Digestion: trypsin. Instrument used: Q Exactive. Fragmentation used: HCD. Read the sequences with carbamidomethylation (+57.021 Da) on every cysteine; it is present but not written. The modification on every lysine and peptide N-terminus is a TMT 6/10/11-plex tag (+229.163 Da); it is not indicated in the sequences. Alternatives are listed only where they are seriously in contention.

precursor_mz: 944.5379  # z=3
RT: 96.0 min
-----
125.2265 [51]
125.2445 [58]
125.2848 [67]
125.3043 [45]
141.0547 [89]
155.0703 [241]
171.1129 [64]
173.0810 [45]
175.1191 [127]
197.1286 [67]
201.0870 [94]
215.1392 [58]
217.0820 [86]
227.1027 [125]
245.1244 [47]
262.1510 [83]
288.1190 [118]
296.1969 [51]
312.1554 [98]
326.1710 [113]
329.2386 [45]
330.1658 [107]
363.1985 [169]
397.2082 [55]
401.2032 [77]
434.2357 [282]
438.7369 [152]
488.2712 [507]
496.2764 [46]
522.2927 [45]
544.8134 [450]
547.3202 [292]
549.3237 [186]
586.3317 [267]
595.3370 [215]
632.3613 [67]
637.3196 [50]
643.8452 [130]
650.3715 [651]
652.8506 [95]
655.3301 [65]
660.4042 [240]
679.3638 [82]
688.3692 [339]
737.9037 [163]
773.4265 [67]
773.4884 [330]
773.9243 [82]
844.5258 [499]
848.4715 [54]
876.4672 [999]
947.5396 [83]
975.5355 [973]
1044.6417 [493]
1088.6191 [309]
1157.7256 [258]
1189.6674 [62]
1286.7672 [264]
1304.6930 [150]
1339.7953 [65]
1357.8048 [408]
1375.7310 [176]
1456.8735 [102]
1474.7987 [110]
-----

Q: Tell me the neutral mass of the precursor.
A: Subtract 1.00728 from the m/z and multiply the result by 3: 2830.592 Da.

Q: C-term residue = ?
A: Arginine [R].

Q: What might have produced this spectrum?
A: VGYTPEVLTDAVAELTVALLLATSR - firm, 99%

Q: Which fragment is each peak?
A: b6 876.4672; b7 975.5355; b4 650.3715; y8 844.5258; y10 1044.6417; y13 1357.8048; y7 773.4884; b8 1088.6191; y5 547.3202; y4 434.2357; y12 1286.7672; y11 1157.7256; y6 660.4042; b3 549.3237; b11 1375.7310; y3 363.1985; b10 1304.6930; y1 175.1191; PE internal 227.1027; TDA internal 288.1190; PEV internal 326.1710; b12 1474.7987; LTD internal 330.1658; y14 1456.8735; LTD-H2O internal 312.1554; AE internal 201.0870; TD internal 217.0820; a7 947.5396; y2 262.1510; LTDA internal 401.2032; LT-H2O internal 197.1286; b4-H2O 632.3613; y13-H2O 1339.7953; PEVLTD internal 655.3301; AV internal 171.1129; b9 1189.6674; LT internal 215.1392; a6 848.4715; y2-NH3 245.1244; b1 329.2386

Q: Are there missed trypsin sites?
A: No site was missed.

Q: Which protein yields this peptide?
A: Glyoxylate reductase/hydroxypyruvate reductase b (grhprb, A0A8C5F4I0), residues 132 to 156.

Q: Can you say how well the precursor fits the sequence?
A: From the calculated m/z, 944.5371, an error of +0.8 ppm follows.